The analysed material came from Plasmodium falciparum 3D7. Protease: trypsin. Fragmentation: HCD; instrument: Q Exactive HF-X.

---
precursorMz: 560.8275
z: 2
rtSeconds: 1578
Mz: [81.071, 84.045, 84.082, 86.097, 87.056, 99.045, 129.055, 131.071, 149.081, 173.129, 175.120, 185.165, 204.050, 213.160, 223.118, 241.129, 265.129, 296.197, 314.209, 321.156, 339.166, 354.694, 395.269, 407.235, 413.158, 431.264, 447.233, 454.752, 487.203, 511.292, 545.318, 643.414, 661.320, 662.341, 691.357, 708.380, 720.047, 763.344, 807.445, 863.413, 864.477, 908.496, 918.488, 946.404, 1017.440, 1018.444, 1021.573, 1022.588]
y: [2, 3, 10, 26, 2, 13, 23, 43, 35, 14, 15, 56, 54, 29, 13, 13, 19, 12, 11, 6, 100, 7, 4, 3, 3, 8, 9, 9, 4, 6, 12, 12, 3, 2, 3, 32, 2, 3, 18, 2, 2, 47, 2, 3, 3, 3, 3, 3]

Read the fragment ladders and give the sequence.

Given a precursor m/z of 560.8275 and a charge of 2+, the neutral mass equals 1119.640 Da.

y series read C-terminus first; origin at water plus a proton (19.018):
y1 175.120: +156.102 = R
y? 545.318: +370.198 = a gap of unknown composition
y? 708.380: +163.062 = Y
y? 807.445: +99.065 = V
y? 908.496: +101.051 = T
y? 1021.573: +113.077 = L/I
Whole peptide (MH+) minus the last y ion: 99.07 = V

b ions in order from the N-terminus, measured from a proton (1.007):
b2 213.160: +212.153 = possibly L/I + V
b3 314.209: +101.049 = T

Combined: VLTVY[370.198 Da]R. These steps give only the mass of each gap. L = Leu or Ile.

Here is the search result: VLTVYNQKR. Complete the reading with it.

Gap 370.198 -> NQK (370.196)
Calculated mass 1119.640 Da; observed 1119.640 Da.

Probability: 99%
Interpreted peaks:
- 185.165: a2+
- 908.496: y7+
- 708.380: y5+
- 213.160: b2+
- 86.097: immonium L/I
- 807.445: y6+
- 175.120: y1+
- 296.197: b3-H2O+
- 545.318: y4+
- 314.209: b3+
- 84.082: immonium K-NH3
- 454.752: y7++
- 354.694: y5++
- 511.292: y8++
- 395.269: b4-H2O+
- 691.357: y5-NH3+
- 84.045: immonium Q-NH3
- 1021.573: y8+
- 87.056: immonium N